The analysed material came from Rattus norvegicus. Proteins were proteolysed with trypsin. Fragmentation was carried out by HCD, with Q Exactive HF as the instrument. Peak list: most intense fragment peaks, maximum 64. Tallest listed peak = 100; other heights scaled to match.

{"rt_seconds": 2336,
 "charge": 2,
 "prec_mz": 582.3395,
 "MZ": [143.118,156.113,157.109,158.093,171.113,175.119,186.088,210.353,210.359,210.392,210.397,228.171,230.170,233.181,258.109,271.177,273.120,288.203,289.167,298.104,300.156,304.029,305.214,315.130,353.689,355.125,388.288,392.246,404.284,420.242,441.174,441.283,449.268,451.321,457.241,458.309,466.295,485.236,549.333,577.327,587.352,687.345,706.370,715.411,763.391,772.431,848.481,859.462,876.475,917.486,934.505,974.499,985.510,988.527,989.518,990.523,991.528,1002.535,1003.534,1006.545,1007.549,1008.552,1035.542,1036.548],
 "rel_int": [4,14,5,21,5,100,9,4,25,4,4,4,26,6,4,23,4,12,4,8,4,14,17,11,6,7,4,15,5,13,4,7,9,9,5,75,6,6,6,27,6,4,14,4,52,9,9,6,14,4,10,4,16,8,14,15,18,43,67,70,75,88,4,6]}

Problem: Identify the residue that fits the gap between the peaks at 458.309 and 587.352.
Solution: The difference is 129.043, which corresponds to glutamate (E), residue mass 129.043.

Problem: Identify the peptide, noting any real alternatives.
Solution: (tmtpro)-SGQEGILR, probability 99%

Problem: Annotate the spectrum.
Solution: y1-H2O (157.109), y1-NH3 (158.093), y1 (175.119), y2-NH3 (271.177), y2 (288.203), internal-EGI (300.156), whole tag (305.214), internal-GQE (315.130), b1 (392.246), y4-NH3 (441.283), b2 (449.268), y4 (458.309), a3 (549.333), b3 (577.327), y5 (587.352), b4 (706.370), y6 (715.411), b5 (763.391), y7 (772.431), a6 (848.481), b6 (876.475)

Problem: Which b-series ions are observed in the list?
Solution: b1, b2, b3, b4, b5 and b6.

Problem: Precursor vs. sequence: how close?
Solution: The m/z should be 582.3388 in theory, so the error is +1.2 ppm.

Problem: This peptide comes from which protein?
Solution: 2-oxo-4-hydroxy-4-carboxy-5-ureidoimidazoline decarboxylase (Urad, M0RCU5), residues 58 to 65.

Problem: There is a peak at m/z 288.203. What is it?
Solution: m/z 288.203 is identified as y2, representing the last 2 residues (LR), charge 1+.